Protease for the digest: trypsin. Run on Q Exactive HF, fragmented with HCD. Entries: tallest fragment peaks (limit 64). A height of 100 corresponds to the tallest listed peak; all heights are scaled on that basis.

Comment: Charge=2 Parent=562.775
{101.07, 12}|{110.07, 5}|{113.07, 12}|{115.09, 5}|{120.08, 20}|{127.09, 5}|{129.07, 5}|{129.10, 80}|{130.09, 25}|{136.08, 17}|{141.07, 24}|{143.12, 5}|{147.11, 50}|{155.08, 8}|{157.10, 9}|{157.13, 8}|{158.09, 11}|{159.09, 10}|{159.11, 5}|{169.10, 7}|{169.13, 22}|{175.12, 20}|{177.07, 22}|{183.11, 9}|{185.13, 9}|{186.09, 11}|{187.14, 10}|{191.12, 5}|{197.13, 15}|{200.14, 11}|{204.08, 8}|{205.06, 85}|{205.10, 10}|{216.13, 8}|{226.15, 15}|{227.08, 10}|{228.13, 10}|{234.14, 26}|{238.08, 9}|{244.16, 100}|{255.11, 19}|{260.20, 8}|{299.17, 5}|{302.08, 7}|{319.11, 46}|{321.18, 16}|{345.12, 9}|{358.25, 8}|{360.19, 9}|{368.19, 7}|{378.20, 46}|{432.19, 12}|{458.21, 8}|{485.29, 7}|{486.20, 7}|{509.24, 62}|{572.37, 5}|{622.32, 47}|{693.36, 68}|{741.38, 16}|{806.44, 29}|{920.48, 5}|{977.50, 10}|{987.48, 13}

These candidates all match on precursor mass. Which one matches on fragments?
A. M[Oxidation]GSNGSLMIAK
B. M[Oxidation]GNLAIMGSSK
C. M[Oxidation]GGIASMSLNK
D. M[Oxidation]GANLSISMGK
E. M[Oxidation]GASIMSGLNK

Best fit: B
Matched b and y ions: 4 for A, 13 for B, 4 for C, 5 for D and 4 for E.

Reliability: very high, 99%
Fragment ions:
* 147.11 = y(1)
* 234.14 = y(2)
* 321.18 = y(3)
* 378.20 = y(4)
* 509.24 = y(5)
* 622.32 = y(6)
* 693.36 = y(7)
* 806.44 = y(8)
* 920.48 = y(9)
* 977.50 = y(10)
* 205.06 = b(2)
* 319.11 = b(3)
* 432.19 = b(4)
* 129.10 = y(1)-H2O
* 130.09 = y(1)-NH3
* 216.13 = y(2)-H2O
* 360.19 = y(4)-H2O
* 141.07 = b(2)-CH4SO
* 255.11 = b(3)-CH4SO
* 302.08 = b(3)-NH3
* 368.19 = b(4)-CH4SO
* 486.20 = b(5)-NH3
* 177.07 = a(2)
* 157.13 = internal LA-CO
* 185.13 = internal LA
* 200.14 = internal NL-CO
* 228.13 = internal NL
* 299.17 = internal NLA